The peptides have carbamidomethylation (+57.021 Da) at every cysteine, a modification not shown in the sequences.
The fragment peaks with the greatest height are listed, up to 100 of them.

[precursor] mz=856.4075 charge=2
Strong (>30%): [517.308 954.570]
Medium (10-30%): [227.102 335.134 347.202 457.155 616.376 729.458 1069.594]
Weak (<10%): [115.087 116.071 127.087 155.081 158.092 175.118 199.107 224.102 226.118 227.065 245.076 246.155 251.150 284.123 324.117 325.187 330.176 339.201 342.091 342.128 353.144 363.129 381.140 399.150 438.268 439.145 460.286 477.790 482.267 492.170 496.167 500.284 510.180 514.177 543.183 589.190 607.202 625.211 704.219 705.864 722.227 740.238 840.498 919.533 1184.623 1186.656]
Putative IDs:
1. EDGPEDDPQLVGITAR	99%
Monoisotopic mass: 1710.8061 Da; Precursor mass error: -3.3 ppm; Share of listed intensity explained: 86%; Cleavages seen: 13 of 15; Taxon: Homo sapiens; Measured neutral mass: 1710.800 Da
Fragment annotation: 175.12 y_1 +R | 246.16 y_2 +A | 347.20 y_3 +T | 460.29 y_4 +I | 517.31 y_5 +G | 616.38 y_6 +V | 729.46 y_7 +L | 954.57 y_9 +PQ | 477.79 y_9 2+ | 1069.59 y_10 +D | 1184.62 y_11 +D | 705.86 y_13 2+ +PE | 245.08 b_2 +ED | 399.15 b_4 +GP | 158.09 y_1-NH3 | 330.18 y_3-NH3 | 500.28 y_5-NH3 | 840.50 y_8-NH3 | 227.07 b_2-H2O | 381.14 b_4-H2O | 510.18 b_5-H2O | 625.21 b_6-H2O | 740.24 b_7-H2O | 127.09 internal-GP-CO | 155.08 internal-GP | 199.11 internal-PE-CO | 226.12 internal-PQ | 227.10 internal-PE | 284.12 internal-GPE | 324.12 internal-PED-H2O | 339.20 internal-PQL | 342.13 internal-PED | 438.27 internal-PQLV | 457.16 internal-PEDD

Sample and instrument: Derived from Homo sapiens. The fragments were produced by HCD.